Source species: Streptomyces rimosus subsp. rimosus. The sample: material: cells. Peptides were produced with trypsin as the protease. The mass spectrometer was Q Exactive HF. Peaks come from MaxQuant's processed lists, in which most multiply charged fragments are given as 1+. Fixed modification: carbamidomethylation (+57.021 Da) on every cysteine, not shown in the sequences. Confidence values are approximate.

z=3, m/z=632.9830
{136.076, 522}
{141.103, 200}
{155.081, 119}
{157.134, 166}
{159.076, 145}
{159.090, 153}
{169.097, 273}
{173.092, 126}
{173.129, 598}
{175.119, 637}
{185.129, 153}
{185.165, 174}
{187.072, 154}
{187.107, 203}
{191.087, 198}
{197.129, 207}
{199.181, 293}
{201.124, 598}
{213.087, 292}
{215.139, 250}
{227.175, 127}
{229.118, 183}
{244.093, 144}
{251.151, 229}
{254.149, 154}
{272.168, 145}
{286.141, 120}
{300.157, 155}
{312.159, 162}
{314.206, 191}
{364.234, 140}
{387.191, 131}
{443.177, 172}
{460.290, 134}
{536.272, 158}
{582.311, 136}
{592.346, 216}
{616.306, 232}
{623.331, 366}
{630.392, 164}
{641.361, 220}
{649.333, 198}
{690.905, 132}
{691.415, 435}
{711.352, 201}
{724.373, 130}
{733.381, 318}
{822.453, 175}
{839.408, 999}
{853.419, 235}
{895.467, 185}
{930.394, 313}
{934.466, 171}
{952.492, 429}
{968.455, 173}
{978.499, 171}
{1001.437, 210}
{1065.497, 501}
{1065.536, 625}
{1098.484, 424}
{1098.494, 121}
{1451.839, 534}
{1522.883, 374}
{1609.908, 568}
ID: VTDAVITVPAYFNDSER
Conf.: 90%
Chemical formula: C84H129N21O29; Monoisotopic mass: 1895.9265 Da; Precursor mass error: +0.3 ppm; Explained intensity: 22%; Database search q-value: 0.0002; Protein match: Chaperone protein DnaK (dnaK1, A0ABY3Z805); Organism: Streptomyces rimosus; Precursor neutral mass: 1895.927 Da; Order not shown by the fragments: V1-T2, D3-A4, V5-V8, Y11-E16
Peak labels:
- y1, 175.119
- y7, 930.394
- y8, 1001.437
- y9, 1098.484
- b2, 201.124
- b4, 387.191
- a2, 173.129
- internal DAV, 286.141
- internal VIT, 314.206
- imm(Y), 136.076